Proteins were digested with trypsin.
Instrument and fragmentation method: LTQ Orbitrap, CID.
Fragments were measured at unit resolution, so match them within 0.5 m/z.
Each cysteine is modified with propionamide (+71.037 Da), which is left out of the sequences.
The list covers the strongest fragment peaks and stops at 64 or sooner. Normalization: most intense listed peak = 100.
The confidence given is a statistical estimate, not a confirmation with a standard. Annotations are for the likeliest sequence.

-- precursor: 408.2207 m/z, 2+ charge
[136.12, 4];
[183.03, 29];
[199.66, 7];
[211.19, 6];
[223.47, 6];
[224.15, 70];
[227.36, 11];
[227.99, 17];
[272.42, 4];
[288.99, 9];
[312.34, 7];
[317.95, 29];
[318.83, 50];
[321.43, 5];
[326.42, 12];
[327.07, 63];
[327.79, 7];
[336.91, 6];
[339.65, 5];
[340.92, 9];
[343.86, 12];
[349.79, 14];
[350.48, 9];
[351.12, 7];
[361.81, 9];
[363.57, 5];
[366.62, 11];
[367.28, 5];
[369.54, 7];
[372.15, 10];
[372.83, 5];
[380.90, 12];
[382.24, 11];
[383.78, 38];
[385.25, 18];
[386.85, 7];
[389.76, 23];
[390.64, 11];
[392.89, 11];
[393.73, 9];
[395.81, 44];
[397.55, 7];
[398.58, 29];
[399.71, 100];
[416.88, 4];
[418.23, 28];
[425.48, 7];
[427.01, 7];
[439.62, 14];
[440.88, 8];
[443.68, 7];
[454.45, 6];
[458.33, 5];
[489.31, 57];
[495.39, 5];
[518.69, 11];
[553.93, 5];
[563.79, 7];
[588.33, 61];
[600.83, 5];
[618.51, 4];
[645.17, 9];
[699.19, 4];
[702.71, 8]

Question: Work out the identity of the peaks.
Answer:
288.99 → y2
418.23 → y3
489.31 → y4
588.33 → y5
227.99 → b2
327.07 → b3
211.19 → b2-17
399.71 → precursor-18(2+)

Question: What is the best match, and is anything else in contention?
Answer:
1. LNVAENR, 98%

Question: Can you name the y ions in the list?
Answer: y2, y3, y4 and y5.